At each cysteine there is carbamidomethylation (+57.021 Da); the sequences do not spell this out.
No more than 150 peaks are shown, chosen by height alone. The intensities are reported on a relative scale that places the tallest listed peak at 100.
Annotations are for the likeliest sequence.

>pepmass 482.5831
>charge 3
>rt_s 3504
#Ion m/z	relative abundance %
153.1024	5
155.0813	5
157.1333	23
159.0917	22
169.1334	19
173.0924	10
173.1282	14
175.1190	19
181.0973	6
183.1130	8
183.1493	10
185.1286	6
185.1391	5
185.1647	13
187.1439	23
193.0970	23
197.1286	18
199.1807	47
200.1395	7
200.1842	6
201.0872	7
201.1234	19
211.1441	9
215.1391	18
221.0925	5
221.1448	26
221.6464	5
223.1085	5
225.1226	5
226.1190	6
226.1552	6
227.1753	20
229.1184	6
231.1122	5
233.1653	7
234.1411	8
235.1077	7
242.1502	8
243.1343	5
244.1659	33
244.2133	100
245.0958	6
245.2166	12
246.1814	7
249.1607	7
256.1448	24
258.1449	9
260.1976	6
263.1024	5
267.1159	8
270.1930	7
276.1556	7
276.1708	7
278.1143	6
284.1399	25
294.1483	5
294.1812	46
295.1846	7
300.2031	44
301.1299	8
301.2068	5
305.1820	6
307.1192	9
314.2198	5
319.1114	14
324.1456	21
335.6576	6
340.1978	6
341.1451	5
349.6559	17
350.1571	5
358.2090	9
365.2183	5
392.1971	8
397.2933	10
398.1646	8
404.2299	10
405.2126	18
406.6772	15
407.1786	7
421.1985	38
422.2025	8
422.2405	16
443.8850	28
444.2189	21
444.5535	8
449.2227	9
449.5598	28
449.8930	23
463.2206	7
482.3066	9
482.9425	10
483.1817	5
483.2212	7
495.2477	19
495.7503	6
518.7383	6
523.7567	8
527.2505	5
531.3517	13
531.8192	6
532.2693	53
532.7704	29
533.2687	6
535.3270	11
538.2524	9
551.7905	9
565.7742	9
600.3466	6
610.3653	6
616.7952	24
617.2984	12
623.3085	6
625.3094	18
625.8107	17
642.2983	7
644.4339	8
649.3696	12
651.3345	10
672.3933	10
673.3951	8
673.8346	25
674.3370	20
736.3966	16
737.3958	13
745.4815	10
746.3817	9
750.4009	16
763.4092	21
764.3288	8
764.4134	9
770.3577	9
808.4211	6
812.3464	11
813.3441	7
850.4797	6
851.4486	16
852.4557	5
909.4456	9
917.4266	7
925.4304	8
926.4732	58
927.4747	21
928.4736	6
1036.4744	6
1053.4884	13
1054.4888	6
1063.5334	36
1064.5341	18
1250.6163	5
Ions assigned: 926.4732 (y7) | 532.2693 (y8^2+) | 294.1812 (y2) | 421.1985 (int. PWH) | 1063.5334 (y8) | 532.7704 (y8^2+ isotope) | 449.5598 (y10^3+) | 673.8346 (y10^2+) | 616.7952 (y9-NH3^2+) | 449.8930 (y10^3+ isotope) | 159.0917 (W immonium) | 763.4092 (y6) | 927.4747 (y7 isotope) | 674.3370 (y10^2+ isotope) | 169.1334 (a2) | 197.1286 (b2) | 1064.5341 (y8 isotope) | 625.3094 (y9^2+) | 405.2126 (y3-NH3) | 625.8107 (y9^2+ isotope) | 422.2405 (y3) | 617.2984 (y9-NH3^2+ isotope) | 649.3696 (y5) | 535.3270 (y4) | 812.3464 (int. PWHYNN) | 404.2299 (y3-H2O) | 764.4134 (y6 isotope) | 746.3817 (y6-NH3) | 909.4456 (y7-NH3) | 422.2025 (int. PWH isotope) | 523.7567 (y8-NH3^2+) | 813.3441 (int. PWHYNN isotope) | 276.1708 (y2-H2O) | 295.1846 (y2 isotope) | 928.4736 (y7 2nd isotope) | 533.2687 (y8^2+ 2nd isotope)
ID: VPWHYNNLQFK
Certainty: 99%
Modified residues: none | Elemental formula: C70H96N18O16 | Monoisotopic mass: 1444.7252 Da | Precursor mass error: +1.6 ppm | Matched intensity: 35% | Source protein: Uncharacterized protein (EHI_155650, C4LWB6) | Residues: 57-67 | Protein's organism: Entamoeba histolytica | Measured neutral mass: 1444.727 Da | Order not fixed by the main ion series: F10-K11

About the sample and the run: Species: Entamoeba histolytica HM-1:IMSS. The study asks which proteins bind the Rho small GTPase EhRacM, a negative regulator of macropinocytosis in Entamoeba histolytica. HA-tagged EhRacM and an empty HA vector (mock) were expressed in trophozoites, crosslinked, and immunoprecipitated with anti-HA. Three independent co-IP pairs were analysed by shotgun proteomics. Sample details: strain: HM-1:IMSS; material: trophozoites; genotype: empty vector (pEhEx-HA mock); treatment: DSP crosslinking; medium: BIS medium; extract: anti-HA co-immunoprecipitation eluate. Proteins were subjected to digestion with trypsin. The measurements were made on Orbitrap Fusion Lumos.